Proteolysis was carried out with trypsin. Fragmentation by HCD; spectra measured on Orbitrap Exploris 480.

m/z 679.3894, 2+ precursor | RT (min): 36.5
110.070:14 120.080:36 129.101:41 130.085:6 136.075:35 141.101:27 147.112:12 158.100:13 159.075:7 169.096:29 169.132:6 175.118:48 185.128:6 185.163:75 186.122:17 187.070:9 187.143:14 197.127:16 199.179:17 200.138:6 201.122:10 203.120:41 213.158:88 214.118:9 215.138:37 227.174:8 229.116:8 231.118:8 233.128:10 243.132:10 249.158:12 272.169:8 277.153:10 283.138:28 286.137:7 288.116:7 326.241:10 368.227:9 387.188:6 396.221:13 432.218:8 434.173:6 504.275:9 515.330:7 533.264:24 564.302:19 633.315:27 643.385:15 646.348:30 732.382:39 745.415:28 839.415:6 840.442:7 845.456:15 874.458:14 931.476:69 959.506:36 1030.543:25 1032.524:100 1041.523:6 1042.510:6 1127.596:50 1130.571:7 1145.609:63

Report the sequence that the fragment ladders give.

Charge 2+ and m/z 679.3894 put the neutral mass of the precursor at 1356.764 Da.

Starting from water plus a proton (19.018), the y series reads from the C-terminus:
y1 175.118: +156.100 = R
y 432.218: +257.100 = a gap that fits A + W, or C(+57.02) + P, or E + Q (order open)
y 533.264: +101.046 = T
y 646.348: +113.084 = L/I
y 745.415: +99.067 = V
y 874.458: +129.043 = E
y 931.476: +57.018 = G
y 1032.524: +101.048 = T
y 1145.609: +113.085 = L/I
Interval from the last y ion to the full peptide (MH+): 212.16 = a gap that fits L/I + V (order open)

The b series is read from the N-terminus and starts from a proton (1.007):
b2 213.158: +212.151 = a gap that fits L/I + V (order open)
b3 326.241: +113.083 = L/I

These singly charged ions give only part of the sequence: <212.151>LTGEVLT<257.100>R. Each L may be isoleucine.

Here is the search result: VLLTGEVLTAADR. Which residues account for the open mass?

VL weighs 212.152, for the gap of 212.151.
AAD weighs 257.101, for the gap of 257.100.
Calculated mass 1356.761 Da; observed 1356.764 Da.

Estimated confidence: 99%
Fragment assignments: 159.08: internal-TG, 175.12: y1, 185.16: a2, 187.07: internal-GE, 187.14: internal-LT-28, 197.13: internal-LT-18, 199.18: internal-LL-28, 201.12: internal-EV-28, 213.16: b2, 215.14: internal-LT, 227.17: internal-LL, 229.12: internal-EV, 286.14: internal-GEV, 288.12: internal-TGE, 326.24: b3, 387.19: internal-TGEV, 432.22: y4, 533.26: y5, 564.30: y11-18(2+), 646.35: y6, 745.42: y7, 874.46: y8, 931.48: y9, 1032.52: y10, 1127.60: y11-18, 1145.61: y11